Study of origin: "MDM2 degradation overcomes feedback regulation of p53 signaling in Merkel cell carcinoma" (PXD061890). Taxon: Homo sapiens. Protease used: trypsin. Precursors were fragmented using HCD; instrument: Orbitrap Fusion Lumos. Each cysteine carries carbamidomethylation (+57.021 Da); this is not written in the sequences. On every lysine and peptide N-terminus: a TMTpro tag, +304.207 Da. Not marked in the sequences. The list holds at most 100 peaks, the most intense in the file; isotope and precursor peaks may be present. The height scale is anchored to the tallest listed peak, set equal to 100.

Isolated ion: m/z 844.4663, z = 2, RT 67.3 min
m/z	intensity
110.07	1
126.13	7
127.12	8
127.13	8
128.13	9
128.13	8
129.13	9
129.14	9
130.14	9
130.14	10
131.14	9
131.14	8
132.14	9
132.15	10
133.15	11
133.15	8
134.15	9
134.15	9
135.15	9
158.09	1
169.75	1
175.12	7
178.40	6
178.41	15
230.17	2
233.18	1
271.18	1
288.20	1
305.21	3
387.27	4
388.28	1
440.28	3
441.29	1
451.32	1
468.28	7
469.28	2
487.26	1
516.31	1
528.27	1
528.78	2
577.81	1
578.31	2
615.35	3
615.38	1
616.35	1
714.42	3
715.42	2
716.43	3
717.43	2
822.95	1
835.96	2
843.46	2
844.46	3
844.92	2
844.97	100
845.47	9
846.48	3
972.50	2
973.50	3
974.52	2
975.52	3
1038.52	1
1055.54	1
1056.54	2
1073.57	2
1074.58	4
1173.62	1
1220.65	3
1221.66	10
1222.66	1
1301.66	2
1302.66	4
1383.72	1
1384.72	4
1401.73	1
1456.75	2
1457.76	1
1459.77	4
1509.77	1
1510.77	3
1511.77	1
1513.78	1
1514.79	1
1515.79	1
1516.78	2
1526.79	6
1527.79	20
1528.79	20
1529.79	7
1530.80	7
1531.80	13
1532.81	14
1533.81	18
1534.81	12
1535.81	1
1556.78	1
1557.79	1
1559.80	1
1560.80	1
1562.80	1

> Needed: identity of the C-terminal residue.
It is arginine (R).

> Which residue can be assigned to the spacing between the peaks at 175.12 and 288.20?
Here the gap is 113.08, a match for leucine or isoleucine (L/I) with its residue mass of 113.08.

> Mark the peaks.
reporter	126.13
reporter	127.12
reporter	127.13
reporter	128.13
reporter	128.13
reporter	129.13
reporter	129.14
reporter	130.14
reporter	130.14
reporter	131.14
reporter	131.14
reporter	132.14
reporter	132.15
reporter	133.15
reporter	133.15
reporter	134.15
reporter	134.15
reporter	135.15
y1-NH3	158.09
y1	175.12
y2-NH3	271.18
y2	288.20
tag ion	305.21
y3	387.27
y3 isotope	388.28
a1	440.28
a1 isotope	441.29
b1	468.28
b1 isotope	469.28
y4	516.31
b2	615.35
y5	615.38
b2 isotope	616.35
b3	714.42
b3 isotope	715.42
y6	716.43
y6 isotope	717.43
p++	844.46
b5	972.50
b6-H2O	1055.54
y10	1220.65
b8	1301.66

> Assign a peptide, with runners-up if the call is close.
YFVEETVEVIR
Match probability: 99%

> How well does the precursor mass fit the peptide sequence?
theoretical_mz=844.4649; error=+1.6 ppm.

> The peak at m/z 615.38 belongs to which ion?
The ion y5 gives the peak at m/z 615.38; it corresponds to the last 5 residues (VEVIR), charge 1+.

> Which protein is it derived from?
Bromodomain adjacent to zinc finger domain protein 1A (BAZ1A, Q9NRL2), residues 116 to 126.